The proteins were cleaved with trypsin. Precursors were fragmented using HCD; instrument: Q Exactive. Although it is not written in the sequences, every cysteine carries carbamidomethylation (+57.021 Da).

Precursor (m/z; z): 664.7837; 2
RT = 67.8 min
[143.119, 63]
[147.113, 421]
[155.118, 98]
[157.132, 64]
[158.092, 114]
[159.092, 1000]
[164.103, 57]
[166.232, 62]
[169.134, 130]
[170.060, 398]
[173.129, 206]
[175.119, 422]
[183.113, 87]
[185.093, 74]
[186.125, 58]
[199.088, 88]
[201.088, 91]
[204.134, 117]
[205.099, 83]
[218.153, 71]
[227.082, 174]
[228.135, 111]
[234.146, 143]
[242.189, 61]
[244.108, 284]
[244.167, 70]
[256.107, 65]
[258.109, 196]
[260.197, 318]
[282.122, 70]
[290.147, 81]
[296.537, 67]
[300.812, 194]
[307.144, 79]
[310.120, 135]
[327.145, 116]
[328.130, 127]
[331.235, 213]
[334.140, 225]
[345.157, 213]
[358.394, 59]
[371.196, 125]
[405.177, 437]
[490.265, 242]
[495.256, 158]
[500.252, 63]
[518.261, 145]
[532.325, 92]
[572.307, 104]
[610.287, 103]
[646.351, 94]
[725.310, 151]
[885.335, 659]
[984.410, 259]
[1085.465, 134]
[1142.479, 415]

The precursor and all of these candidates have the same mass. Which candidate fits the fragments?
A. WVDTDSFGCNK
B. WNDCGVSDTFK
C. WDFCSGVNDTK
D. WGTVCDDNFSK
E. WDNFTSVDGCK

It's D: WGTVCDDNFSK. Matches among the b and y ions: 2 for A, 2 for B, 2 for C, 11 for D and 3 for E.

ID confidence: secure, 99%
Fragment ions:
m/z 147.11: y1+
m/z 159.09: imm W
m/z 234.15: y2+
m/z 244.11: b2+
m/z 327.15: b3-H2O+
m/z 345.16: b3+
m/z 495.26: y4+
m/z 610.29: y5+
m/z 725.31: y6+
m/z 885.34: y7+
m/z 984.41: y8+
m/z 1085.47: y9+
m/z 1142.48: y10+